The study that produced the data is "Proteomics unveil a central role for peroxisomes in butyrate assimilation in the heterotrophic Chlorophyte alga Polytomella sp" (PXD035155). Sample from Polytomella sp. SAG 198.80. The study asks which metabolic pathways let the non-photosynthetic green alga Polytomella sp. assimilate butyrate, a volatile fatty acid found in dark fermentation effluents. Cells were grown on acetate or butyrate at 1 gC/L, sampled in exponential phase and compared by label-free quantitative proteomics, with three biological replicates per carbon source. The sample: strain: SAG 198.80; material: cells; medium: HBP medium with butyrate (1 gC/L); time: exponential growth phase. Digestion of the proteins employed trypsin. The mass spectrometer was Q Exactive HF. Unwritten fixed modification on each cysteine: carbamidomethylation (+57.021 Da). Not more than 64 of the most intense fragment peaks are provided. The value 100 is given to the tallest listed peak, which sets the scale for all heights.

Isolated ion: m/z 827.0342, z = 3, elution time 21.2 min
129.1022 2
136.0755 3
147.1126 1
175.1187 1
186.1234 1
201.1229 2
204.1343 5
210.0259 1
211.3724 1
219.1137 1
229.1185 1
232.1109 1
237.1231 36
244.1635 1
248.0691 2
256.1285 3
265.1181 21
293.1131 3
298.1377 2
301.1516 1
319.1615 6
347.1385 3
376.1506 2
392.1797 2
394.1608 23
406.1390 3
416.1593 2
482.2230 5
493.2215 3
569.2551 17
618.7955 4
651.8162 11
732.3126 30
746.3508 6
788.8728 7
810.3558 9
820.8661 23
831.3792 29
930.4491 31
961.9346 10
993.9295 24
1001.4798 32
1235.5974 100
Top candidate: TYEVSCVSM(ox)GNPHAVVYSYDGK [confident]
PTMs: oxidation on M9; Theoretical neutral mass: 2478.0832 Da; Mass error: -1.0 ppm; Bonds covered: 14 of 21; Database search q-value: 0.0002; Protein match: diaminopimelate epimerase (PPAR00522_LOCUS17895, A0A7S0VFM3); Precursor neutral mass: 2478.081 Da; Residues the ladder does not order: T1-Y2, S5-V7, S8-N11, P12-H13
Peak identities: 147.11 (y1), 204.13 (y2), 319.16 (y3), 482.22 (y4), 569.26 (y5), 732.31 (y6), 831.38 (y7), 930.45 (y8), 1001.48 (y9), 1235.60 (y11), 820.87 (y15^2), 993.93 (y18^2), 265.12 (b2), 394.16 (b3), 493.22 (b4), 129.10 (y1-H2O), 186.12 (y2-H2O), 301.15 (y3-H2O), 788.87 (y15-CH4SO^2), 961.93 (y18-CH4SO^2), 376.15 (b3-H2O), 237.12 (a2), 201.12 (internal EV-CO), 229.12 (internal EV), 248.07 (internal SC), 293.11 (internal YE), 347.14 (internal VSC), 392.18 (internal YEV), 406.14 (internal SM(ox)GN), 416.16 (internal M(ox)GNP), 136.08 (Imm-Y)